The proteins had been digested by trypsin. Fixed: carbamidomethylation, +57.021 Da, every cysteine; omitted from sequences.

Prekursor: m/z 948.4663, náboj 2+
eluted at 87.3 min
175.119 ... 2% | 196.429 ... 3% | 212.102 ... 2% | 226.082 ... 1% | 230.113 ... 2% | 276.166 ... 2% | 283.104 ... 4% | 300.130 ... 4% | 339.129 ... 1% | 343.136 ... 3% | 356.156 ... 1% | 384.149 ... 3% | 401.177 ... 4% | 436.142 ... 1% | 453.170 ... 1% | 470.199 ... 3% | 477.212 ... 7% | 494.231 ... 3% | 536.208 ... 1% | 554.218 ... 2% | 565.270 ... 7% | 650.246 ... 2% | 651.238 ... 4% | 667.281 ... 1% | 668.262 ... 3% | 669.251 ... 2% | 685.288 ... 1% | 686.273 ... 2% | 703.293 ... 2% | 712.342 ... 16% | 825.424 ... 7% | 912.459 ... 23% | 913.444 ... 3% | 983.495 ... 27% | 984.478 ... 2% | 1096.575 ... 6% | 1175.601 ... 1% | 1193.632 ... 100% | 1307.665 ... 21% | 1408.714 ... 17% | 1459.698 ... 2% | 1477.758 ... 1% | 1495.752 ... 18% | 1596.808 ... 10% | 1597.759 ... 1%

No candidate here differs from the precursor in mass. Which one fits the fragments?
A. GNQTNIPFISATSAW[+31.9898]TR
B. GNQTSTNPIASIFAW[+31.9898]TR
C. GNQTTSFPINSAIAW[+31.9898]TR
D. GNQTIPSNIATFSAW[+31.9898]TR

B, namely GNQTSTNPIASIFAW[+31.9898]TR.

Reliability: strong, 90%
Labelled peaks: 175.12 [y1], 212.10 [internal NP], 230.11 [internal QT], 276.17 [y2], 283.10 [b3-NH3], 300.13 [b3], 384.15 [b4-NH3], 401.18 [b4], 470.20 [b5-H2O], 477.21 [y3-NH3], 494.23 [y3], 565.27 [y4], 685.29 [b7-H2O], 686.27 [b7-NH3], 703.29 [b7], 712.34 [y5], 825.42 [y6], 912.46 [y7], 913.44 [b9], 983.50 [y8], 984.48 [b10], 1096.58 [y9], 1175.60 [y10-H2O], 1193.63 [y10], 1307.67 [y11], 1408.71 [y12], 1477.76 [y13-H2O], 1495.75 [y13], 1596.81 [y14]